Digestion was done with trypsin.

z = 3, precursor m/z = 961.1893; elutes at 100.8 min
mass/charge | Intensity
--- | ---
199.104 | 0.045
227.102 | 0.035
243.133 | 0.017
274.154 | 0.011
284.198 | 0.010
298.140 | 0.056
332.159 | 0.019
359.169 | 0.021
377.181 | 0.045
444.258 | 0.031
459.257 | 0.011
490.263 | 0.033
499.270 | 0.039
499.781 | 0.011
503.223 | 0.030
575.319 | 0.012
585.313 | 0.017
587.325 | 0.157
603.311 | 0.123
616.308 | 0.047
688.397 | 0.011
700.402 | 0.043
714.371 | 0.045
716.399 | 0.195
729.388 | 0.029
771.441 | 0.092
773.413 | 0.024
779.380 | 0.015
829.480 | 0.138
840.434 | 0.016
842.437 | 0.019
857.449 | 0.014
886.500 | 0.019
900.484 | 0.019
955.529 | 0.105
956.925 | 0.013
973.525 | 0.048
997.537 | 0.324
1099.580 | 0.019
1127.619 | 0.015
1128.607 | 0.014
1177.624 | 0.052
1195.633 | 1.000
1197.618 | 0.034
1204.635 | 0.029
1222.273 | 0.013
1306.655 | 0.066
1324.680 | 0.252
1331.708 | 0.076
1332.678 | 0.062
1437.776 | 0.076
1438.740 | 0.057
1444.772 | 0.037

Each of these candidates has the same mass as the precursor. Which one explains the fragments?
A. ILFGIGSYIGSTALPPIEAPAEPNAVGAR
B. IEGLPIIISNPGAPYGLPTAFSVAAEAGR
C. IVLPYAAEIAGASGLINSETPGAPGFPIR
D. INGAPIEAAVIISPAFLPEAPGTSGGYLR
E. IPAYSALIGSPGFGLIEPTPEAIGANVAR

Candidate E.

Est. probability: 0.99
Interpreted peaks: [(587.325, "y6"), (700.402, "y7"), (771.441, "y8"), (900.484, "y9"), (997.537, "y10"), (499.270, "y10²⁺"), (1195.633, "y12"), (1324.680, "y13"), (1437.776, "y14"), (603.311, "b6"), (716.399, "b7"), (829.480, "b8"), (886.500, "b9"), (973.525, "b10"), (1127.619, "b12"), (1331.708, "b14"), (1444.772, "b15"), (490.263, "y10-H2O²⁺"), (1177.624, "y12-H2O"), (1306.655, "y13-H2O"), (585.313, "b6-H2O"), (575.319, "a6"), (688.397, "a7"), (227.102, "int EP"), (243.133, "int IE"), (284.198, "int LIG"), (298.140, "int PEA"), (332.159, "int PAY"), (359.169, "int PGFG")]